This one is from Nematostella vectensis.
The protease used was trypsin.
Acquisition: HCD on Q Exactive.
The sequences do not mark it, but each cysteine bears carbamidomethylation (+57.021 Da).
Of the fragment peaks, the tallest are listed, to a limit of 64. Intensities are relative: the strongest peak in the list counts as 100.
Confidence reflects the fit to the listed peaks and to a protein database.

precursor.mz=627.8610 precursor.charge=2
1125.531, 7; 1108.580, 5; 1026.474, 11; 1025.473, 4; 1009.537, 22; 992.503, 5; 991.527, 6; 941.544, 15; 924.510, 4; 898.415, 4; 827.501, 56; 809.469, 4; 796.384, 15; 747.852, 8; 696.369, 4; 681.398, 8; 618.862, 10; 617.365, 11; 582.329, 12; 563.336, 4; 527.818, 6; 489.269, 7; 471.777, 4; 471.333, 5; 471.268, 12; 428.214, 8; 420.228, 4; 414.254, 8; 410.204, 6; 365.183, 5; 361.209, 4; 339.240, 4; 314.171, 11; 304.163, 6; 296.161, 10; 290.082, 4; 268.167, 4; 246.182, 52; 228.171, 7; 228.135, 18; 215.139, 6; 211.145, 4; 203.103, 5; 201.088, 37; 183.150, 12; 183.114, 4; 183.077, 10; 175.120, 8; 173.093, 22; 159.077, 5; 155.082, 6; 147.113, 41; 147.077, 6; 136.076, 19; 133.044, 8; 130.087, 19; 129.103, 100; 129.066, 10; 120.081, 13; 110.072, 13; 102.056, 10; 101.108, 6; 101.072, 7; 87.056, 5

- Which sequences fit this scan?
  EALNPIKQDVK
Est. probability: 99%

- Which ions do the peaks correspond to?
  147.113 (y1 +K) | 246.182 (y2 +V) | 361.209 (y3 +D) | 489.269 (y4 +Q) | 617.365 (y5 +K) | 827.501 (y7 +PI) | 414.254 (y7++) | 941.544 (y8 +N) | 527.818 (y9++ +L) | 563.336 (y10++ +A) | 201.088 (b2 +EA) | 314.171 (b3 +L) | 428.214 (b4 +N) | 1009.537 (b9) | 129.103 (y1-H2O) | 130.087 (y1-NH3) | 228.171 (y2-H2O) | 924.510 (y8-NH3) | 183.077 (b2-H2O) | 296.161 (b3-H2O) | 410.204 (b4-H2O) | 991.527 (b9-H2O) | 992.503 (b9-NH3) | 102.056 (a1) | 173.093 (a2) | 183.150 (internal-PI-CO) | 211.145 (internal-PI) | 228.135 (internal-LN) | 339.240 (internal-PIK) | 582.329 (internal-PIKQD) | 681.398 (internal-PIKQDV) | 87.056 (imm N) | 101.072 (imm Q) | 101.108 (imm K)

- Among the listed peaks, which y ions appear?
  y1, y2, y3, y4, y5, y7, y8, y9 and y10.

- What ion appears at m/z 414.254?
  m/z 414.254 is due to y7++, that is, the last 7 residues (PIKQDVK), charge 2+.

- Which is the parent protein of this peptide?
  Inorganic pyrophosphatase (NEMVEDRAFT_v1g191879, A7SNY2), residues 65 to 75.

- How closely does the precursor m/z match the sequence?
  The deviation from the calculated m/z of 627.8563 is +7.6 ppm.